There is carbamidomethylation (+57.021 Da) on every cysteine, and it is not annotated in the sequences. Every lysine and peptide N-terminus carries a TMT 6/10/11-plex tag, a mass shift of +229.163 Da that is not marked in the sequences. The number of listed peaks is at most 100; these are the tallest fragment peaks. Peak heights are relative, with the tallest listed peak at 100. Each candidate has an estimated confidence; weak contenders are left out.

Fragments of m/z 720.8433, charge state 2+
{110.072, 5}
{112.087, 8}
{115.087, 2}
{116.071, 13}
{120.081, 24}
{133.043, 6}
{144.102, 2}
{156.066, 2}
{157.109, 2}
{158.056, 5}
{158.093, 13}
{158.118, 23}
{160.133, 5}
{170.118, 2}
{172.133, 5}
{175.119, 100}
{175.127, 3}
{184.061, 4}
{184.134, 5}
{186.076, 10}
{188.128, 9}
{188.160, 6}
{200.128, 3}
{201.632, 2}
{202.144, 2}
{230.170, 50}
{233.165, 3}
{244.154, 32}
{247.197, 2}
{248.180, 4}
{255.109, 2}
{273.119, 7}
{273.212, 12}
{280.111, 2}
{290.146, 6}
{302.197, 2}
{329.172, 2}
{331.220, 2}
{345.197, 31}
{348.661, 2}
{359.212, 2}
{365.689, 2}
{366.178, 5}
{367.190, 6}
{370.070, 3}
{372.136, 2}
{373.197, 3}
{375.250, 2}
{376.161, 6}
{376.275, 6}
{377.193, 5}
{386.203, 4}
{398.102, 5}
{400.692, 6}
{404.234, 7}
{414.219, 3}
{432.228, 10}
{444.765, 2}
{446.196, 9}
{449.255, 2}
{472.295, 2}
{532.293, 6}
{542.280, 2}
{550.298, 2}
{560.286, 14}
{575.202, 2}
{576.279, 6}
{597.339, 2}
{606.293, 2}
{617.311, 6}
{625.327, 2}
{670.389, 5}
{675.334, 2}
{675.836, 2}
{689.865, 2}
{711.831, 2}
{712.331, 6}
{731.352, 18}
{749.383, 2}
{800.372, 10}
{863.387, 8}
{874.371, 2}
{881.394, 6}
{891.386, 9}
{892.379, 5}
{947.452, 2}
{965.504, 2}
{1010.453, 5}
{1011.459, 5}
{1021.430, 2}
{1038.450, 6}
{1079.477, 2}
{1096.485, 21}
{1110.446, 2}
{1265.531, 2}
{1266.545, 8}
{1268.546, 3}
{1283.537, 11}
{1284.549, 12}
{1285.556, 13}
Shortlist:
1. DSQGNCFIDR - 0.99
PTMs: only the fixed ones | Elemental formula: C56[13C]4H94N17[15N]O21S | Theoretical neutral mass: 1439.6666 Da | Matched intensity: 54% | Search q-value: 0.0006 | Protein's organism: Mus musculus | Residues whose order the peaks leave open: none
Annotation: 175.12 (y1) | 230.17 (cleaved tag) | 345.20 (b1) | 120.08 (Imm-F) | 1096.49 (y9) | 731.35 (b5) | 560.29 (b3) | 158.09 (y1-17) | 432.23 (b2) | 891.39 (b6) | 112.09 (Imm-R-17) | 863.39 (y7-18) | 404.23 (a2) | 273.12 (y2-17) | 1038.45 (b7) | 617.31 (b4) | 881.39 (y7) | 290.15 (y2) | 712.33 (prec-17(2+)) | 133.04 (Imm-C(cam)) | 532.29 (a3) | 1011.46 (a7 iso1) | 1010.45 (a7) | 386.20 (y3-17) | 414.22 (b2-18) | 1021.43 (b7-17) | 157.11 (y1-18) | 550.30 (y4) | 542.28 (b3-18) | 711.83 (prec-18(2+))

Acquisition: The sample derives from Mus musculus. The sample: strain: C57BL/6 background; material: tibialis anterior muscle; health: mixed: healthy and Duchenne muscular dystrophy models; time: 16 weeks of age; multiplexed genotypes: wild type, mdx, mdx52 (3 mice each); fraction: IEF fraction 22. Proteolysis: trypsin. Mass spectrometer: Q Exactive. Fragmentation method: HCD.